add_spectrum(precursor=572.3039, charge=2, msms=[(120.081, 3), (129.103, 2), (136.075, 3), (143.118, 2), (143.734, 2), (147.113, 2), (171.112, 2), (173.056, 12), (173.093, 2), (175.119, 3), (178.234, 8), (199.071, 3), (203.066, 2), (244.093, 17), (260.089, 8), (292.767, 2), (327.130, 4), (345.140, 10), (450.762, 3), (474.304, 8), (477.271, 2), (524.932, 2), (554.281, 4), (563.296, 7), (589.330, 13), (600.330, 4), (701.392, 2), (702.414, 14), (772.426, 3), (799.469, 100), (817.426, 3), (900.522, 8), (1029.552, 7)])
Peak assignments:
175.119,y(1)
474.304,y(4)
589.330,y(5)
702.414,y(6)
799.469,y(7)
900.522,y(8)
450.762,y(8)(2+)
173.056,b(2)
244.093,b(3)
345.140,b(4)
477.271,y(9)-H2O(2+)
327.130,b(4)-H2O
563.296,parent-H2O(2+)
173.093,int(AT)
Leading candidate: DGATPLDLSVR, 99%
Calculated mass: 1142.5932 Da | Mass error: +0.1 ppm | Bonds covered: 7 of 10 | Measured neutral mass: 1142.593 Da | Order not fixed by the main ion series: D1-G2, L8-V10

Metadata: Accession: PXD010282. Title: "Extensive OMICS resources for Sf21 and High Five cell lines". The study covers Spodoptera frugiperda and Trichoplusia ni. Experimental condition: strain: High Five; material: cells; extract: tryptic peptides, high pH reversed-phase prefractionated; method: MaxQuant Andromeda peak list, HCD FTMS. Protein digestion was performed with trypsin. Processing: isotope clusters collapsed and converted to charge 1; other peaks left as measured.